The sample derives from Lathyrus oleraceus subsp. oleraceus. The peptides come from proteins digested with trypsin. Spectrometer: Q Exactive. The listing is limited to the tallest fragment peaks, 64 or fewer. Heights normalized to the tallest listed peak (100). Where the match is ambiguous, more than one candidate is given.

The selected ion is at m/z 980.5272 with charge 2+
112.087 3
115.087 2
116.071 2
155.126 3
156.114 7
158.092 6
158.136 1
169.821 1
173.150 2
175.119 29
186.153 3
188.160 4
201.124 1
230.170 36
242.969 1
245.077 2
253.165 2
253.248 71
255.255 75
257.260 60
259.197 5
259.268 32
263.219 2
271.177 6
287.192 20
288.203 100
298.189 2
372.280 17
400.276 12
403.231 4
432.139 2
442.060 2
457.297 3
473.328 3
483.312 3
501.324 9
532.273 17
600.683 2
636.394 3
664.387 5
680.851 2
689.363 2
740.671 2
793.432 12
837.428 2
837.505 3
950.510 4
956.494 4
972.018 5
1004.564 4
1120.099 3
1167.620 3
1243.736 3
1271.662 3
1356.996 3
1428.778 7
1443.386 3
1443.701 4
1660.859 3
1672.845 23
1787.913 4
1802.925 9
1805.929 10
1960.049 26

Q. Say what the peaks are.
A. [(112.087, "immonium R-NH3"), (158.092, "y1-NH3"), (175.119, "y1"), (230.170, "intact tag"), (245.077, "int(DE)"), (259.197, "a1"), (271.177, "y2-NH3"), (287.192, "b1"), (288.203, "y2"), (372.280, "a2"), (400.276, "b2"), (403.231, "y3"), (473.328, "a3"), (483.312, "b3-H2O"), (501.324, "b3"), (532.273, "y4"), (636.394, "a4"), (664.387, "b4"), (793.432, "b5"), (837.428, "y11++"), (956.494, "b6"), (972.018, "parent-NH3++"), (1004.564, "y6"), (1167.620, "y7"), (1428.778, "b8"), (1672.845, "b10"), (1960.049, "parent")]

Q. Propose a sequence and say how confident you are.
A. [TMT6plex]-GITYEYK[TMT6plex]DEDLR
Estimated confidence: firm
Could also be: none

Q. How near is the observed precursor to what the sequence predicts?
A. The theoretical m/z is 980.5250, which gives an error of +2.2 ppm.

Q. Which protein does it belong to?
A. Glutathione S-transferase (KIW84_010131, A0A9D5BB42, Pisum sativum), residues 27 to 38.

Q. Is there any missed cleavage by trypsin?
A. Missed after K7; count 1.